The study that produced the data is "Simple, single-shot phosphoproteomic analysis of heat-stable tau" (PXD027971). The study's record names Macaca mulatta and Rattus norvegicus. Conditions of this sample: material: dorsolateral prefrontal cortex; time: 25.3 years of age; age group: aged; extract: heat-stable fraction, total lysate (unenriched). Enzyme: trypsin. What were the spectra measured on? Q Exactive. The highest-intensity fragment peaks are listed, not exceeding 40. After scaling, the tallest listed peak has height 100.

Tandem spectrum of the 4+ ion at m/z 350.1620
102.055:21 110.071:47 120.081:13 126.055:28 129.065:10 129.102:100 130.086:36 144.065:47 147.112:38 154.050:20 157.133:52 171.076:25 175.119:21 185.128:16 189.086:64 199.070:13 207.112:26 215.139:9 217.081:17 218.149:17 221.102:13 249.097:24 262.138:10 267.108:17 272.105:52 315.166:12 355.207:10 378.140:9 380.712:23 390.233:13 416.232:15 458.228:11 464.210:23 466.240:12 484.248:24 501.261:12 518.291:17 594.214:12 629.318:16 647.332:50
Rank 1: SEEHTDSKEHAK (0.99)
Mods: none | Elemental formula: C56H88N18O24 | Theoretical neutral mass: 1396.6219 Da | Matched intensity: 41% | Bonds covered: 6 of 11 | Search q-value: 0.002 | Stretches of unproven order: S1-E2, E3-H4, T5-K8
Fragment assignments: 102.055: immonium E, 110.071: immonium H, 129.102: y1-H2O, 130.086: y1-NH3, 147.112: y1, 189.086: a2, 199.070: b2-H2O, 217.081: b2, 218.149: y2, 355.207: y3, 458.228: y8++, 466.240: y4-H2O, 484.248: y4